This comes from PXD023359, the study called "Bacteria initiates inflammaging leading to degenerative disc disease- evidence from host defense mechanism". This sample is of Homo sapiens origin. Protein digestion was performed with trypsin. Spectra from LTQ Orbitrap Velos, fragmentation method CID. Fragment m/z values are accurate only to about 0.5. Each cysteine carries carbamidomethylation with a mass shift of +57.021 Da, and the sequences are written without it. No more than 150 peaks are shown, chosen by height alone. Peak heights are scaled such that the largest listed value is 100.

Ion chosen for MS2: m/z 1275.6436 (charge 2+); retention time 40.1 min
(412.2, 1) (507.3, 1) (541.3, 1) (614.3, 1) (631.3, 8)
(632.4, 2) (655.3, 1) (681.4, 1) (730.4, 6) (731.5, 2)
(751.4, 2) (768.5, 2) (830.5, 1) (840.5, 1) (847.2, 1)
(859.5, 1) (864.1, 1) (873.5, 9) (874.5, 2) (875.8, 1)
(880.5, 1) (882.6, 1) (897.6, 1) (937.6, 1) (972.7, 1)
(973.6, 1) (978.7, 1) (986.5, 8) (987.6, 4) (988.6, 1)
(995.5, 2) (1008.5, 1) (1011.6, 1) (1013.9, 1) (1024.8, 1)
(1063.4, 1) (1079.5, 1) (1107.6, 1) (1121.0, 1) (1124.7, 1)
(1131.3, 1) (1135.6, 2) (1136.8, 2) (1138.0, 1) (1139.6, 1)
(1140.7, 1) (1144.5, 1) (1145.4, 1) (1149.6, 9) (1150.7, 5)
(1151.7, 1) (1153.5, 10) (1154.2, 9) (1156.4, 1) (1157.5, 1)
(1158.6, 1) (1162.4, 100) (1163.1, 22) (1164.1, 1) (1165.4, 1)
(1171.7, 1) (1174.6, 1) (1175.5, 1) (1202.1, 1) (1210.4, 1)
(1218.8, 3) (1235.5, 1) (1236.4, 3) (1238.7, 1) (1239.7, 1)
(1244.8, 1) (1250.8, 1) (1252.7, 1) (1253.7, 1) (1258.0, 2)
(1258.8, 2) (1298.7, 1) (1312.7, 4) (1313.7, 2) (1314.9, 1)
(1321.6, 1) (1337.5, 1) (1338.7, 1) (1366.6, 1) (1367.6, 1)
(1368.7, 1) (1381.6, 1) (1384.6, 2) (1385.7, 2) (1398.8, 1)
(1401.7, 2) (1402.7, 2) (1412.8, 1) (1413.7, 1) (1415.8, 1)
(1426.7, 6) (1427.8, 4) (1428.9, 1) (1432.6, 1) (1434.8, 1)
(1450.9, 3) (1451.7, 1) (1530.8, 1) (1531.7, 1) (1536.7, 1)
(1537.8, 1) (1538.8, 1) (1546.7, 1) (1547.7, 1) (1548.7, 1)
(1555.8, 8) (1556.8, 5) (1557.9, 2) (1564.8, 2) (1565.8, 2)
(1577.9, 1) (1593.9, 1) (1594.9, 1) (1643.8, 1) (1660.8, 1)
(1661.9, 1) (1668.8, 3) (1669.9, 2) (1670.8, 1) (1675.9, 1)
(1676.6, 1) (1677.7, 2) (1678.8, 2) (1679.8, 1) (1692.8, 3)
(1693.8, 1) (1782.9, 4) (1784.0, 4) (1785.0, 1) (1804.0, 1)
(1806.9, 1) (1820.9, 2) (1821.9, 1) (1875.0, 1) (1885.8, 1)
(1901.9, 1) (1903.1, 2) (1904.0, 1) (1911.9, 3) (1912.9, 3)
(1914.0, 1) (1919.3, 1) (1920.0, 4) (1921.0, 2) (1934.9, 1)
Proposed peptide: NIPTVNENLENYYLE(+14.02)VNQLEK
P(correct): 0.90
Also possible: none
Modifications: methylation on E15; Formula: C113H176N28O39; Calculated monoisotopic mass: 2549.2649 Da; Precursor error: +3.0 ppm; Intensity explained: 62%; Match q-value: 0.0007; Source protein: Lumican (LUM, P51884); Organism: Homo sapiens; Measured neutral mass: 2549.273 Da; Order not fixed by the main ion series: P3-N6, N17-K21
Explained peaks:
ion	m/z
y5	631.3
y5+i	632.4
y6	730.4
y6+i	731.5
y7	873.5
y7+i	874.5
y8	986.5
y8+i	987.6
y9	1149.6
y9+i	1150.7
y19-H2O^2 or y19-NH3^2	1153.5
y19^2	1162.4
y20^2	1218.8
y10	1312.7
y10+i	1313.7
b12-NH3	1384.6
b12-NH3+i	1385.7
b12	1401.7
b12+i	1402.7
y11	1426.7
y11+i	1427.8
y12	1555.8
y12+i	1556.8
b13	1564.8
b13+i	1565.8
y13	1668.8
y13+i	1669.9
b14	1677.7
b14+i	1678.8
y14	1782.9
y14+i	1784.0
y15	1911.9
y15+i	1912.9
b16	1920.0
b16+i	1921.0